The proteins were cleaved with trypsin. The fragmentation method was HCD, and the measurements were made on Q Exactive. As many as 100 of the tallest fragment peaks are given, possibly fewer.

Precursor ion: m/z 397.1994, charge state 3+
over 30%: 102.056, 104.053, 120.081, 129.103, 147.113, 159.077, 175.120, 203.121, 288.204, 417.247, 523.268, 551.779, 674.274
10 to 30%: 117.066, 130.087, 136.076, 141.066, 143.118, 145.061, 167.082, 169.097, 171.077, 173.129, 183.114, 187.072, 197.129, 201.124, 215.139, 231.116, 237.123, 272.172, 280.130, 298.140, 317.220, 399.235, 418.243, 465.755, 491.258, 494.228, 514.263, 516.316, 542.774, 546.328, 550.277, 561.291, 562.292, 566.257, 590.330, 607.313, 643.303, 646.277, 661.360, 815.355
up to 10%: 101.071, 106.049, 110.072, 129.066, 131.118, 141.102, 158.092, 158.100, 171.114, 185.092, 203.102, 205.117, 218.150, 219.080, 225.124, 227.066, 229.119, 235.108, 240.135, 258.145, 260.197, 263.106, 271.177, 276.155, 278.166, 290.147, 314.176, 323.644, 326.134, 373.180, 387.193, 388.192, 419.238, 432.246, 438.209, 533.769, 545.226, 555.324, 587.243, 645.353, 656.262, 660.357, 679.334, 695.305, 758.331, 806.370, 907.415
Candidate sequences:
  SGDREEVEIR (confident)
Monoisotopic mass: 1188.5735 Da
Mass error: +2.4 ppm
Matched intensity: 35%
Cleavages seen: 8 of 9
Protein match: Queuosine 5'-phosphate N-glycosylase/hydrolase (QNG1, E1C455)
Residues: 270-279
Protein's organism: Gallus gallus
Observed mass: 1188.576 Da
Order not shown by the fragments: R4-E5
Peak labels: 102.056 = imm(E), 117.066 = a2, 145.061 = b2, 158.092 = y1-NH3, 175.120 = y1, 271.177 = y2-NH3, 288.204 = y2, 314.176 = y5-H2O 2+, 399.235 = y3-H2O, 417.247 = y3, 465.755 = y7 2+, 514.263 = y8-H2O 2+, 516.316 = y4, 523.268 = y8 2+, 542.774 = y9-H2O 2+, 545.226 = b5, 551.779 = y9 2+, 645.353 = y5, 646.277 = a6, 656.262 = b6-H2O, 674.274 = b6